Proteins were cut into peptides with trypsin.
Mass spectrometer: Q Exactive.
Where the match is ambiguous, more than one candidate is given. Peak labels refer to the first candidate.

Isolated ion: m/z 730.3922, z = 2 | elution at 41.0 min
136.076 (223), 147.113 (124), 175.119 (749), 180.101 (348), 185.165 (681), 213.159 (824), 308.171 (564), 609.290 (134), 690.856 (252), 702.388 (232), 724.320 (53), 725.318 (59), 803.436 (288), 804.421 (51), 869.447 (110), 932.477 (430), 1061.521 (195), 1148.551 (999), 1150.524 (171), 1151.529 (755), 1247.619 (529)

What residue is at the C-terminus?
Arginine, i.e. R.

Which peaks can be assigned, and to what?
* 1148.551 = y11+
* 213.159 = b2+
* 175.119 = y1+
* 185.165 = a2+
* 1247.619 = y12+
* 932.477 = y9+
* 803.436 = y8+
* 702.388 = y7+
* 1061.521 = y10+

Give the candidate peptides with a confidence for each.
IVVSEQ[Deamidated]TGSVQGVR [0.98]

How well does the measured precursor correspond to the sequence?
The calculated value is m/z 730.3912, and the resulting error is +1.4 ppm.